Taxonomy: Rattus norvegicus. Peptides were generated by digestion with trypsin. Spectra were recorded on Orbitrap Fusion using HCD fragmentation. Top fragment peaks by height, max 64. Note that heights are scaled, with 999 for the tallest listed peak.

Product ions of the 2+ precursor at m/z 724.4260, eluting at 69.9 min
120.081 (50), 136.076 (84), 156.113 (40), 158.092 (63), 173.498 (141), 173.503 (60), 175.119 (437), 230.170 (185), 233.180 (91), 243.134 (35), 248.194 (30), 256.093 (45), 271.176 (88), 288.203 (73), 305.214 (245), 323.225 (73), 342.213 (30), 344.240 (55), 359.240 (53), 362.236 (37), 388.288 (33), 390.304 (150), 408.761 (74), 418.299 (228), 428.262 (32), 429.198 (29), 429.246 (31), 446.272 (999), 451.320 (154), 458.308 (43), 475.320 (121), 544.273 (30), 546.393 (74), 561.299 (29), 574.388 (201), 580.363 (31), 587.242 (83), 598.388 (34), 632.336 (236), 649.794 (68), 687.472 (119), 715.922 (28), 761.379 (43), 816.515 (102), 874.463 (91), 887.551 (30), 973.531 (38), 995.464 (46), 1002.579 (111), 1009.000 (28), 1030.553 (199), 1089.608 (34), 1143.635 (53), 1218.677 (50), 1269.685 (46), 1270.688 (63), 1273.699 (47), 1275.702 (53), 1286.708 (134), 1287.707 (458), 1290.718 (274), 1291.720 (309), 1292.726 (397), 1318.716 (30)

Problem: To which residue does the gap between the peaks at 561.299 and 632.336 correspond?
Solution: The residue matching the gap of 71.037 is alanine (A), residue mass 71.037.

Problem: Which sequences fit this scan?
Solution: [+304.2071]-LGVLEADSAIR
Assignment confidence: 99%
Not ruled out: none close

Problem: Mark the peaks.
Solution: 446.272 y4+, 175.119 y1+, 305.214 intact tag, 632.336 y6+, 418.299 b1+, 574.388 b3+, 1030.553 y10+, 390.304 a1+, 475.320 b2+, 687.472 b4+, 1002.579 b7+, 816.515 b5+, 874.463 y8+, 271.176 y2-NH3+, 546.393 a3+, 288.203 y2+, 158.092 y1-NH3+, 359.240 y3+, 761.379 y7+, 973.531 y9+, 243.134 internal-LE, 1089.608 b8+, 428.262 y4-H2O+, 429.246 y4-NH3+, 342.213 y3-NH3+, 544.273 y5-NH3+, 887.551 b6+, 561.299 y5+, 429.198 internal-LEAD

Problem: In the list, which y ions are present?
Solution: y1, y2, y3, y4, y5, y6, y7, y8, y9 and y10.

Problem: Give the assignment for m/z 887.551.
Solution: Peak m/z 887.551 -> b6+: the first 6 residues (LGVLEA), charge 1+.

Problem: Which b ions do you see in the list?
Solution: b1, b2, b3, b4, b5, b6, b7 and b8.

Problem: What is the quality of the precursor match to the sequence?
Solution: Expected m/z 724.4256; deviation +0.5 ppm.